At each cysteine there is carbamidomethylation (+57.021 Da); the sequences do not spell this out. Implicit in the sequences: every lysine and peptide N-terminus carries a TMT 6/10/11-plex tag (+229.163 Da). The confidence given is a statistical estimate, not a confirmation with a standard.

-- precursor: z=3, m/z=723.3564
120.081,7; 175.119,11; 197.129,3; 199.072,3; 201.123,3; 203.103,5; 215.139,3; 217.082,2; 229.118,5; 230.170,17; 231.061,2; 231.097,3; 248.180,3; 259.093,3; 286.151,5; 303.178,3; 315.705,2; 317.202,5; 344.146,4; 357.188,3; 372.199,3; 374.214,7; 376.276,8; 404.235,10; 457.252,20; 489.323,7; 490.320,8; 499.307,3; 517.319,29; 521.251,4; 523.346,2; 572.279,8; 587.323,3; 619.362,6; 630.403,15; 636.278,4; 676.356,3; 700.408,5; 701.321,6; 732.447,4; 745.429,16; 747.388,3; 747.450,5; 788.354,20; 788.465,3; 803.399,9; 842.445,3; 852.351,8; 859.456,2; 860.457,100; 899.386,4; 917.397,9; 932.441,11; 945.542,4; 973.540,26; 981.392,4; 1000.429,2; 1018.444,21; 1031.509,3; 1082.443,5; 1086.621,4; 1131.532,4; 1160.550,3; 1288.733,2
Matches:
1) SSLLDDLLTESEDM(+15.99)AQR	0.99
PTMs: oxidation on M14; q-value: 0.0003; Protein: Dynamin-1-like protein (DNM1L, O00429); Location: 693-709; Organism: Homo sapiens; Precursor neutral mass: 2167.047 Da; Order not shown by the fragments: S11-E12
Peak labels:
175.119	y(1)
197.129	LT-H2O internal
199.072	ES-H2O internal
201.123	SL internal
203.103	TE-CO internal
215.139	LT internal
217.082	ES internal
229.118	LD internal
230.170	intact tag
231.061	DD internal
231.097	TE internal
286.151	y(2)-NH3
303.178	y(2)
317.202	b(1)
344.146	LDD internal
357.188	y(3)-NH3
374.214	y(3)
404.235	b(2)
457.252	y(4)-CH4SO
489.323	a(3)
499.307	b(3)-H2O
517.319	b(3)
521.251	y(4)
572.279	y(5)-CH4SO
630.403	b(4)
636.278	y(5)
701.321	y(6)-CH4SO
745.429	b(5)
788.354	y(7)-CH4SO
842.445	b(6)-H2O
852.351	y(7)
860.457	b(6)
917.397	y(8)-CH4SO
945.542	a(7)
973.540	b(7)
981.392	y(8)
1018.444	y(9)-CH4SO
1082.443	y(9)
1086.621	b(8)
1131.532	y(10)-CH4SO
Looks chimeric with: DLETDEVEEFLENK (3+), giving y(1) 376.276, y(2) 490.320, b(3) 587.323, y(3) 619.362, y(4) 732.447, b(5) 803.399, b(6) 932.441, b(7) 1031.509, b(8) 1160.550

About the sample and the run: The sample originates from Homo sapiens. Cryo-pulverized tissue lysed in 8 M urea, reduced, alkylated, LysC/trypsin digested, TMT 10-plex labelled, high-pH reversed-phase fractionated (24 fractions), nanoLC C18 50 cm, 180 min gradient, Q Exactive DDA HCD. The digestion used trypsin. Instrument: Q Exactive; fragmentation: HCD.